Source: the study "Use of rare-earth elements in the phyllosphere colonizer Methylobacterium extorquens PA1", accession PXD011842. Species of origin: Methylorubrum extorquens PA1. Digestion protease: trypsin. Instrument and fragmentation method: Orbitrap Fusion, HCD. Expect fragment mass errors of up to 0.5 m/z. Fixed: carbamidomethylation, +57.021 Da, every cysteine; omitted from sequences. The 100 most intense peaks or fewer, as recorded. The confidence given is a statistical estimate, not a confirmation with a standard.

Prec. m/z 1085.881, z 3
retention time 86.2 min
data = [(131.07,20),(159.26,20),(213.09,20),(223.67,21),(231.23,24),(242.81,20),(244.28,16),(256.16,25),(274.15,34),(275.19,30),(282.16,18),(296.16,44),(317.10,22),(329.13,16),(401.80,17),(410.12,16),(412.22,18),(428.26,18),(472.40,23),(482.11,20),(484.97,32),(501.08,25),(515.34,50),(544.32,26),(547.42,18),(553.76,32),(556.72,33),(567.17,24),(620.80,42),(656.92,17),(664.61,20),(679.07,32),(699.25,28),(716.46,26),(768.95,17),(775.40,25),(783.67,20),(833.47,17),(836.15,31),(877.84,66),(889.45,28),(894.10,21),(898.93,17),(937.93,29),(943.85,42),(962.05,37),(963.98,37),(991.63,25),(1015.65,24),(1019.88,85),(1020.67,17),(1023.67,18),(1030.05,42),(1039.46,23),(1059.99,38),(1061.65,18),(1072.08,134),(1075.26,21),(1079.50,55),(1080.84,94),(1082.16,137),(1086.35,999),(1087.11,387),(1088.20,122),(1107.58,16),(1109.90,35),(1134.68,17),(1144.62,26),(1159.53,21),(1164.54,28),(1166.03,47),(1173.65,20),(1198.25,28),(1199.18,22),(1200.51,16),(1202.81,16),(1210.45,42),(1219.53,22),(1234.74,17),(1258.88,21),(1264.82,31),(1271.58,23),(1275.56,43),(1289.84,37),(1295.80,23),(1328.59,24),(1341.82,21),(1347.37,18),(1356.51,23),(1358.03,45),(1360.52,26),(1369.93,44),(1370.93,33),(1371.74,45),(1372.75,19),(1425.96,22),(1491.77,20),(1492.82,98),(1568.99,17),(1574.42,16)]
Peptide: not identified